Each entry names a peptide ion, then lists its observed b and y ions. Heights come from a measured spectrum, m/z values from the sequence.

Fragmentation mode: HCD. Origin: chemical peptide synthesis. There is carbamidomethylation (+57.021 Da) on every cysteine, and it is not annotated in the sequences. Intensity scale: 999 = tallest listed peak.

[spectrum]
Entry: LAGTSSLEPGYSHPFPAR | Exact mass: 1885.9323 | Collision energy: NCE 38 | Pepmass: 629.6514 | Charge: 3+
#mass  RA  Ion
172.108  20  y3++
175.119  168  y1
185.128  362  b2
242.150  166  b3
246.156  20  y2
294.169  18  y5++
343.209  260  y3
362.698  65  y6++
406.214  30  y7++
430.230  19  b5
487.746  43  y8++
490.277  87  y4
516.257  54  y9++
517.262  24  b6
564.783  834  y10++
587.330  999  y5
629.304  46  y11++
630.346  112  b7
685.846  21  y12++
699.338  16  b14++
724.389  167  y6
729.362  24  y13++
811.421  187  y7
823.402  19  y15++
974.484  50  y8
1031.506  113  y9
1128.558  789  y10
1257.601  119  y11
1370.685  32  y12

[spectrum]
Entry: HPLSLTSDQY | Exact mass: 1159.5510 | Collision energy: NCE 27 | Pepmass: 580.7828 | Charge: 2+
#mass  RA  Ion
182.081  999  y1
235.119  370  b2
274.663  10  b5++
310.140  192  y2
325.187  278  b6++
348.203  104  b3
368.703  16  b7++
425.167  51  y3
426.217  168  b8++
435.235  152  b4
490.246  42  b9++
512.199  27  y4
548.319  612  b5
613.246  28  y5
649.367  751  b6
736.399  490  b7
851.426  794  b8
926.447  9  y8
979.484  881  b9

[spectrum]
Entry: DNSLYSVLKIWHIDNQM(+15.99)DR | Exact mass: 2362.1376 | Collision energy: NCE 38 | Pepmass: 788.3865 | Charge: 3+
#mass  RA  Ion
175.119  283  y1
230.077  999  b2
290.146  43  y2
317.109  646  b3
430.193  43  b4
437.181  12  y3
454.201  14  y7++
522.730  85  y8++
565.240  18  y4
593.257  9  b5
615.770  48  y9++
672.312  24  y10++
679.283  128  y5
680.289  41  b6
736.359  53  y11++
792.901  38  y12++
794.310  140  y6
842.435  8  y13++
842.938  12  b14++
885.951  35  y14++
907.394  114  y7
967.483  23  y15++
1044.453  127  y8
1133.620  11  b10
1230.532  140  y9
1319.699  8  b11
1343.616  45  y10
1471.711  20  y11
1584.795  7  y12

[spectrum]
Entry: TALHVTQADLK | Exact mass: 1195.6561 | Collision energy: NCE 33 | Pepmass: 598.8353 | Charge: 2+
#mass  RA  Ion
147.113  575  y1
173.092  443  b2
260.197  999  y2
375.224  88  y3
423.235  576  b4
446.261  87  y4
456.251  725  y8++
512.793  245  y9++
522.303  378  b5
623.351  94  b6
675.367  682  y6
751.410  66  b7
774.436  841  y7
911.495  531  y8
937.474  494  b9
1024.579  75  y9

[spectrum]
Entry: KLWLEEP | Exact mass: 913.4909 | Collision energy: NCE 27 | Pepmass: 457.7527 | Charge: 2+
#mass  RA  Ion
116.071  999  y1
242.186  21  b2
428.266  93  b3
541.350  153  b4
670.392  243  b5
799.435  276  b6

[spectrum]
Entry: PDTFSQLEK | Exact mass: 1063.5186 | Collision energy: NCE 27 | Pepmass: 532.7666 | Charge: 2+
#mass  RA  Ion
147.113  172  y1
213.087  668  b2
259.153  4  y4++
276.155  120  y2
314.135  255  b3
376.203  4  y6++
389.239  103  y3
426.727  10  y7++
461.203  57  b4
517.298  72  y4
548.235  30  b5
604.330  389  y5
676.294  70  b6
751.398  361  y6
789.378  60  b7
852.446  999  y7
918.420  55  b8
967.473  979  y8

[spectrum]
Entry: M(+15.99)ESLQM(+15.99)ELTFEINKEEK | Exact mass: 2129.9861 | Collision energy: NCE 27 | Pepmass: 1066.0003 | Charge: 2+
#mass  RA  Ion
277.085  686  b2
364.117  303  b3
533.293  304  y4
605.260  523  b5
647.336  836  y5
760.420  380  y6
884.445  784  y14++
889.463  691  y7
927.961  916  y15++
1036.531  708  y8
1137.579  999  y9
1250.663  761  y10
1379.705  324  y11
1526.741  730  y12
1654.799  368  y13

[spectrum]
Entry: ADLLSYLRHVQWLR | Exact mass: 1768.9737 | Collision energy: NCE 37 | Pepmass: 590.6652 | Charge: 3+
#mass  RA  Ion
175.119  203  y1
187.071  132  b2
288.203  24  y2
300.155  147  b3
413.239  4  b4
419.738  29  y6++
474.282  55  y3
497.788  33  y7++
535.293  4  b9++
554.330  63  y8++
602.341  90  y4
635.862  156  y9++
648.857  15  b11++
679.378  999  y10++
701.409  74  y5
735.920  588  y11++
792.462  240  y12++
798.438  5  b13++
838.468  151  y6
849.976  141  y13++
932.520  8  b8
1069.579  11  b9
1296.706  16  b11

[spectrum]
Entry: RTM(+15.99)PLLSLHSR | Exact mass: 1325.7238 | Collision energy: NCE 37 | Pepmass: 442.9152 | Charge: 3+
#mass  RA  Ion
175.119  999  y1
200.109  56  y3++
203.099  114  b3++
258.156  66  b2
262.151  115  y2
300.167  30  y5++
399.210  119  y3
405.191  570  b3
512.294  89  y4
585.819  35  y10++
599.326  322  y5
615.328  83  b5
712.410  187  y6

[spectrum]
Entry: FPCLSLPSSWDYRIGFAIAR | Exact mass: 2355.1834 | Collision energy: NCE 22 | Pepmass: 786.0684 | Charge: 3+
#mass  RA  Ion
175.119  27  y1
245.128  177  b2
405.159  248  b3
518.243  170  b4
533.811  210  y9++
605.275  99  b5
718.359  136  b6
771.397  77  y13++
819.923  999  y14++
876.465  176  y15++
919.981  644  y16++
976.523  363  y17++
1056.025  39  b18++
1056.538  542  y18++

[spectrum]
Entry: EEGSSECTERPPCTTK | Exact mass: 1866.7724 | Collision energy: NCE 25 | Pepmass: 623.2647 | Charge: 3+
#mass  RA  Ion
147.113  34  y1
259.092  136  b2
316.114  23  b3
430.226  49  y7++
494.748  83  y8++
545.271  143  y9++
625.287  499  y10++
689.808  422  y11++
703.344  116  y6
733.324  989  y12++
776.840  208  y13++
805.351  999  y14++

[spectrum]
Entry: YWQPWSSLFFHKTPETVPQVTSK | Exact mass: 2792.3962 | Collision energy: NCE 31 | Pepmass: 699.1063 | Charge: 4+
#mass  RA  Ion
147.113  100  y1
234.145  75  y2
330.190  479  y6++
335.193  148  y3
350.150  885  b2
434.261  85  y4
478.208  213  b3
543.295  173  y10++
562.320  56  y5
657.867  54  y12++
659.372  999  y6
678.362  41  y18+++
726.396  106  y13++
740.388  56  y19+++
758.441  68  y7
772.739  358  y20+++
799.930  66  y14++
815.425  41  y21+++
820.411  46  b20+++
859.488  96  y8
873.465  98  y15++
877.452  27  y22+++
930.007  39  y16++
973.523  64  y17++
1017.039  160  y18++
1085.584  252  y10
1110.078  75  y19++
1158.605  42  y20++
1186.631  123  y11

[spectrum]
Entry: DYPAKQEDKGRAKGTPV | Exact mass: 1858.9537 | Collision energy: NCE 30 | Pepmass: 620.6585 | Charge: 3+
#mass  RA  Ion
215.139  695  y2
279.098  149  b2
376.150  83  b3
457.283  514  y9++
643.347  119  y12++
707.394  194  y13++
742.913  161  y14++
791.439  999  y15++
823.418  288  b15++
947.411  172  b8

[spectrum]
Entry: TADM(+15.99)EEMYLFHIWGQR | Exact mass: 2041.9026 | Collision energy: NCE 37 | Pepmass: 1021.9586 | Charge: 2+
#mass  RA  Ion
173.092  257  b2
175.119  264  y1
288.119  999  b3
360.199  476  y3
546.278  758  y4
659.362  415  y5
796.421  805  y6
943.490  811  y7
1056.574  583  y8
1219.637  368  y9